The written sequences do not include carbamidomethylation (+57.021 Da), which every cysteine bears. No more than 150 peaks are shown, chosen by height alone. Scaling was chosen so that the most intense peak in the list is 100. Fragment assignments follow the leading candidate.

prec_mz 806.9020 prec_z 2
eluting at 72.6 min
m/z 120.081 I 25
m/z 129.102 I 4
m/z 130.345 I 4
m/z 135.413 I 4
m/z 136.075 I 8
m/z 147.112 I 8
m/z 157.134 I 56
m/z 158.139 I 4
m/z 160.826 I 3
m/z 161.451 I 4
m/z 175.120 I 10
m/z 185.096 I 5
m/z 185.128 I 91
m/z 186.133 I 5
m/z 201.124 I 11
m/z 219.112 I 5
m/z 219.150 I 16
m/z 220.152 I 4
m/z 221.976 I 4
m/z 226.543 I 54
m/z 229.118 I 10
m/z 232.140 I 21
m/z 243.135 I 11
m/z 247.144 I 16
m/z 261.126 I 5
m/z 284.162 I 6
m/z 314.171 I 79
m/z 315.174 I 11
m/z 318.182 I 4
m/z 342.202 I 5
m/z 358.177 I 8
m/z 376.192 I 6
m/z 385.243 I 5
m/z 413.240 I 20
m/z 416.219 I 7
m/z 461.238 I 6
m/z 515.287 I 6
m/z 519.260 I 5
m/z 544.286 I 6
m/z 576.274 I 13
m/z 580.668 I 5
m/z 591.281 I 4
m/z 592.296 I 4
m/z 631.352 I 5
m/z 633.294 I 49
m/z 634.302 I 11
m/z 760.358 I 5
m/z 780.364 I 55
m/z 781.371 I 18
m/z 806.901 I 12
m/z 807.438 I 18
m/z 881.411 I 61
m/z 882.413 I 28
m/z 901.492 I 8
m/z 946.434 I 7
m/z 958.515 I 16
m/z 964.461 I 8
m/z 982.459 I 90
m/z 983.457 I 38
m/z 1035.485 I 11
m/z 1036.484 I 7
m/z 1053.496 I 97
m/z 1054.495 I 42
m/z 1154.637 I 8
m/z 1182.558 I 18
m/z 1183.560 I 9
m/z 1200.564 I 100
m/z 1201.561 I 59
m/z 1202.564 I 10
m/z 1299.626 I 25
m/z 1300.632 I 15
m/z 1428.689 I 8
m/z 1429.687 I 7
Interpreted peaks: 120.081: F immonium, 157.134: a_2, 158.139: a_2 iso1, 175.120: y_1, 185.128: b_2, 186.133: b_2 iso1, 201.124: internal-EV-CO, 219.112: internal-FA, 219.150: internal-VF-CO, 220.152: internal-VF-CO iso1, 229.118: internal-EV, 232.140: y_2, 243.135: internal-LE, 247.144: internal-VF, 314.171: b_3, 315.174: b_3 iso1, 318.182: internal-VFA, 342.202: internal-LEV, 385.243: a_4, 413.240: b_4, 576.274: y_6, 631.352: b_6, 633.294: y_7, 634.302: y_7 iso1, 780.364: y_8, 781.371: y_8 iso1, 806.901: prec(2+), 881.411: y_9, 882.413: y_9 iso1, 982.459: y_10, 983.457: y_10 iso1, 1035.485: y_11-H2O, 1036.484: y_11-H2O iso1, 1053.496: y_11, 1054.495: y_11 iso1, 1182.558: y_12-H2O, 1183.560: y_12-H2O iso1, 1200.564: y_12, 1201.561: y_12 iso1, 1202.564: y_12 iso2, 1299.626: y_13, 1300.632: y_13 iso1
Ranked matches:
1. ALEVFATTFGGSAEGR: 99%
Molecular formula: C71H109N19O24 | Theoretical neutral mass: 1611.7893 Da | Precursor error: +0.1 ppm | Bond coverage: 11 of 15 | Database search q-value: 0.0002 | From protein: ARM repeat-containing protein (FOMPIDRAFT_1021981, S8FSW9) | Order not shown by the fragments: A1-L2, G11-E14

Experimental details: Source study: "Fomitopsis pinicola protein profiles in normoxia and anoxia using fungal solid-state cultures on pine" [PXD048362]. The sample was taken from Fomitopsis pinicola. Peptides were produced with trypsin as the protease. The instrument was Orbitrap Exploris 480.